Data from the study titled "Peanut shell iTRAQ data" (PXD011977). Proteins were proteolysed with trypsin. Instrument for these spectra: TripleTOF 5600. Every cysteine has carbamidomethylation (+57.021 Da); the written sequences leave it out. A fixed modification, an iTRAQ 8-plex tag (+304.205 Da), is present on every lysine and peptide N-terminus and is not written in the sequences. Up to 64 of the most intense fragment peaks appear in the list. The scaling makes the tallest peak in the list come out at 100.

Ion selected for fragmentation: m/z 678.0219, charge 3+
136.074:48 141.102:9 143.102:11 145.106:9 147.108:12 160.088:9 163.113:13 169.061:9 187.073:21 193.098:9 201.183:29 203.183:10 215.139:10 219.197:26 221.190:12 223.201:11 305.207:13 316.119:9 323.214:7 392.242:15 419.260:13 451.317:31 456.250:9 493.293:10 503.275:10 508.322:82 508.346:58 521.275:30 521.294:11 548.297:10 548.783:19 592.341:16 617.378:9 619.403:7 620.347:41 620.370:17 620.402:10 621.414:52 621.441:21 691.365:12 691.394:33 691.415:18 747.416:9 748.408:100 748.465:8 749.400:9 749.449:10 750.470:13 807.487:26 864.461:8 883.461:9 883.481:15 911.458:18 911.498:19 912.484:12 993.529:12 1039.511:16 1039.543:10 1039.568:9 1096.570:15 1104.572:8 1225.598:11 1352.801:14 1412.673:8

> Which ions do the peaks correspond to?
b5: 748.408
y2: 508.346
y3: 621.414
imm Y: 136.074
b3: 620.347
b4: 691.394
y1: 451.317
y5: 807.487
internal GE: 187.073
b1: 392.242
b8: 1096.570
y4: 750.470
b2: 521.294
b9: 1225.598
b7: 1039.543
a2: 493.293
b2-H2O: 503.275
internal GE-H2O: 169.061
y8-NH3: 1104.572

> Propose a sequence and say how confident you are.
SEVAGYQGEGELGK - confident, 99%

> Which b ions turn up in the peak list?
b1, b2, b3, b4, b5, b7, b8 and b9.